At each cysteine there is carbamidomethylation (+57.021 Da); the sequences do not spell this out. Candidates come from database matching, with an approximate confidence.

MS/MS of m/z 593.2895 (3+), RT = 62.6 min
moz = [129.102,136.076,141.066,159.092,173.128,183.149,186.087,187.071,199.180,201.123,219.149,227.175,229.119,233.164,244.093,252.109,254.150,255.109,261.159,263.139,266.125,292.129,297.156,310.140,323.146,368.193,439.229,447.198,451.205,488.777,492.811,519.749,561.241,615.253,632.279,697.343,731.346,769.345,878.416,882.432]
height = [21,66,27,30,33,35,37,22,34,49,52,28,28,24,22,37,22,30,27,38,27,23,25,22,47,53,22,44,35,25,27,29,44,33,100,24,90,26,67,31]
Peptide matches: {"GGASLAGGESLFVANHQY": 0.90}
Mods: none; Backbone bonds with an ion: 7 of 17; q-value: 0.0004; Measured neutral mass: 1776.847 Da
Fragment ions: 136.08: Imm-Y, 173.13: internal-SL-CO, 186.09: b3, 187.07: internal-GE, 201.12: internal-SL, 233.16: internal-LF-CO, 244.09: internal-GGE, 252.11: internal-NH, 255.11: b4-H2O, 261.16: internal-LF, 266.13: internal-HQ, 292.13: y2-H2O, 310.14: y2, 323.15: internal-ANH, 368.19: b5-H2O, 439.23: b6-H2O, 447.20: y3, 451.21: internal-ANHQ, 561.24: y4, 615.25: y5-NH3, 632.28: y5, 731.35: y6, 769.35: b10-H2O, 878.42: y7, 882.43: b11-H2O

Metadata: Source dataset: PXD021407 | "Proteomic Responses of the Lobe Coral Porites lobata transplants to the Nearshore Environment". Sample species: Porites lobata. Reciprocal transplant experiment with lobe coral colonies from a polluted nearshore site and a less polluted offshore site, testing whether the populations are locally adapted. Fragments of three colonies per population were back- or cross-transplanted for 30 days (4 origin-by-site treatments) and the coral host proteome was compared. Recorded for this sample: material: coral fragment; extract: host S9 post-mitochondrial protein fraction, tryptic digest. Cleavage enzyme: trypsin. Peptides were fragmented with HCD and the spectra were recorded on Q Exactive.